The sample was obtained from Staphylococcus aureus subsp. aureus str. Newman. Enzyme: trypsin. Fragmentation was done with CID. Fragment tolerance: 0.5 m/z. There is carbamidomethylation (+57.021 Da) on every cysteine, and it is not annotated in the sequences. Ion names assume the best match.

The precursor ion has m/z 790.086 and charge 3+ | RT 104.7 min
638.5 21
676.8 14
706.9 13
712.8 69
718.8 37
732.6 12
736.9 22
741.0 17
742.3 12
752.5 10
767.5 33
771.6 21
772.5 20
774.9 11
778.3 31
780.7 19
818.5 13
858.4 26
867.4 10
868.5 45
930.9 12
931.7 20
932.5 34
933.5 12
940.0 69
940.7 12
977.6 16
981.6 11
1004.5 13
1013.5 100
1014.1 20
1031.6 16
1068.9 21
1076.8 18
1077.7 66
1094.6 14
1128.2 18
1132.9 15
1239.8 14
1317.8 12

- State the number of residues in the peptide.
  20 residues.

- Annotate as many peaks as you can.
  638.5 y6, 767.5 y7 +E, 868.5 y8 +T, 981.6 y9 +L, 736.9 y13²⁺, 858.4 y15²⁺ +QD, 940.0 y16²⁺ +Y, 1013.5 y17²⁺ +F, 1077.7 y18²⁺ +Q, 718.8 y18³⁺, 1128.2 y19²⁺ +T

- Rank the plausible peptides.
  LTQFYQDQINK[Label:13C(6)15N(2)]LTEANNALK[Label:13C(6)15N(2)] [confident]

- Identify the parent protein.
  Uncharacterized protein (NWMN_2332, A0A0H3KAC7), residues 162 to 181.